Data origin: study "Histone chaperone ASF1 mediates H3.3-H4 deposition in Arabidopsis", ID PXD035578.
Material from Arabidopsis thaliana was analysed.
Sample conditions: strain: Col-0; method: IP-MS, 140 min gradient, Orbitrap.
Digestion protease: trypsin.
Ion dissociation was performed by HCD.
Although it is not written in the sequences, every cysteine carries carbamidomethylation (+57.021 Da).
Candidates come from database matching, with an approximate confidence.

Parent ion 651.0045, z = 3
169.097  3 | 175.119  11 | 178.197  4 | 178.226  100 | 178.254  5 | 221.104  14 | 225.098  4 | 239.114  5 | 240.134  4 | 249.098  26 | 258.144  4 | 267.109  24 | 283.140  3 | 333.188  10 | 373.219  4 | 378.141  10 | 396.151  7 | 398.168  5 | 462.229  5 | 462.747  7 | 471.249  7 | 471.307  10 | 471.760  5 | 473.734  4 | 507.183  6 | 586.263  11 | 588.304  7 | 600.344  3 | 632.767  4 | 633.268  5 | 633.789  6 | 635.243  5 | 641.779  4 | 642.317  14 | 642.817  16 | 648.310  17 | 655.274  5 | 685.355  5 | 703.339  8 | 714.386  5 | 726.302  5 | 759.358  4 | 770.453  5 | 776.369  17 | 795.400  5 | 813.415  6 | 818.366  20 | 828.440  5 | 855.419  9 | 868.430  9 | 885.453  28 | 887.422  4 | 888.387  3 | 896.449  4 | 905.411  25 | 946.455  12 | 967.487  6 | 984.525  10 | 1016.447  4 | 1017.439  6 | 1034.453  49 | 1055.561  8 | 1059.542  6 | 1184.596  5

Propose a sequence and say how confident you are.
KLPANDQEAVGNNEPAKR 99%

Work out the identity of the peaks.
175.119 is y1, 471.307 is y4, 600.344 is y5, 648.310 is y12-NH3^2, 714.386 is y6, 828.440 is y7, 855.419 is y16^2, 868.430 is y8-NH3, 885.453 is y8, 896.449 is b8, 967.487 is b9, 984.525 is y9, 1055.561 is y10, 1184.596 is y11

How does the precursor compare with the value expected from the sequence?
Calc. m/z 651.0046, error -0.1 ppm.

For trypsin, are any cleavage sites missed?
Yes, 2: after K1 and K17.